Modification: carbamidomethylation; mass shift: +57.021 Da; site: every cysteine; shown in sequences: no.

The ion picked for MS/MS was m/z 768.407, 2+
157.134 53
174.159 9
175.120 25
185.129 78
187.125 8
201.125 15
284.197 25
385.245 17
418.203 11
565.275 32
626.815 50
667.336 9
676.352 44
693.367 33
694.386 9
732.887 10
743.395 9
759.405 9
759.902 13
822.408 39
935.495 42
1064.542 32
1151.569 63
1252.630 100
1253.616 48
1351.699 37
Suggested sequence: ALVTSELEKFQDR (0.99)
Share of listed intensity explained: 90%
Backbone bonds with an ion: 11 of 12
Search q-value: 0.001
From protein: Protein FAM136A (FAM136A, Q96C01)
Taxon: Homo sapiens
Measured neutral mass: 1534.799 Da
Peptide ends: one end was not made by the enzyme
Order not fixed by the main ion series: Q11-D12
Peak labels:
175.120,y1
418.203,y3
565.275,y4
693.367,y5
822.408,y6
935.495,y7
1064.542,y8
1151.569,y9
1252.630,y10
626.815,y10++
1351.699,y11
676.352,y11++
732.887,y12++
185.129,b2
284.197,b3
385.245,b4
667.336,y11-H2O++
157.134,a2
759.405,p-H2O++
759.902,p-NH3++
201.125,int. VT

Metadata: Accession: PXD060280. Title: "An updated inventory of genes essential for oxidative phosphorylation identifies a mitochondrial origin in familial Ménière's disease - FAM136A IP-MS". Organism(s): Homo sapiens. Peptides were generated by digestion with trypsin. The fragmentation method was HCD, and the measurements were made on Orbitrap Exploris 480.